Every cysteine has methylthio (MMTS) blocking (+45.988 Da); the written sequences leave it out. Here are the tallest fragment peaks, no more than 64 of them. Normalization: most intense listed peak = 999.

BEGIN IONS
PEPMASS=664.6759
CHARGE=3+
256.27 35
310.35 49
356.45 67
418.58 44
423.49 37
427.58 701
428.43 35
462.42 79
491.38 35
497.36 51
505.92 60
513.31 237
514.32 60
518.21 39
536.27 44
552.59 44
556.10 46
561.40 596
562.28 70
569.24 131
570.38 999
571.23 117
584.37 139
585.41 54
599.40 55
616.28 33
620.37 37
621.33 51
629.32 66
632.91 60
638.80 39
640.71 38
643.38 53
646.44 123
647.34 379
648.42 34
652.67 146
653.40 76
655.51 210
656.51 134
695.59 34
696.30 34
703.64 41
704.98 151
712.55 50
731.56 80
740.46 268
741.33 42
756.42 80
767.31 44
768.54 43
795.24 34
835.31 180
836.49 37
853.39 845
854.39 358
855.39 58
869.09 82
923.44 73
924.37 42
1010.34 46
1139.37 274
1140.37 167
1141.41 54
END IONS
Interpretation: VRPSEPEQSEPTAAPQLR [confident]
PTMs: none | Molecular formula: C84H138N26O30 | Precursor error: -0.7 ppm | Explained intensity: 67% | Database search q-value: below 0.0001 | Protein: Cuticular protein (BEMITA_LOCUS6401, A0A9P0CE24) | Protein positions: 24-41
Fragment assignments:
| m/z | ion |
|---|---|
| 513.31 | y4 |
| 584.37 | y5 |
| 756.42 | y7 |
| 853.39 | y8 |
| 427.58 | y8++ |
| 599.40 | y11++ |
| 712.55 | y13++ |
| 869.09 | y16++ |
| 256.27 | b2 |
| 569.24 | b5 |
| 923.44 | b8 |
| 505.92 | b9++ |
| 1139.37 | b10 |
| 570.38 | b10++ |
| 704.98 | b13++ |
| 740.46 | b14++ |
| 561.40 | b10-H2O++ |
| 655.51 | y6 or y12-NH3++ |
| 514.32 | y4 isotope |
| 585.41 | y5 isotope |
| 854.39 | y8 isotope |
| 924.37 | b8 isotope |
| 1140.37 | b10 isotope |

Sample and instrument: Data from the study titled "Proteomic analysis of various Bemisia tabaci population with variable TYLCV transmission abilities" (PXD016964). Species sampled: Bemisia tabaci. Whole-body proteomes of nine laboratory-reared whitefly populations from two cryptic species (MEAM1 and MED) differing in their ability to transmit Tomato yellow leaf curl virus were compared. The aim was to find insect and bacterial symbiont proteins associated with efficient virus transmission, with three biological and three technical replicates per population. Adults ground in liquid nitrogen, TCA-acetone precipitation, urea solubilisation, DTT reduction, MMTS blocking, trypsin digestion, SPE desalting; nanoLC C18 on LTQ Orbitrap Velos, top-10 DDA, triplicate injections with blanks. Conditions of this sample: material: whole adult insects; medium: cotton seedlings. Peptides were produced with trypsin as the protease. Acquisition instrument: LTQ Orbitrap Velos. MS2 resolution: low (0.5 m/z tolerance).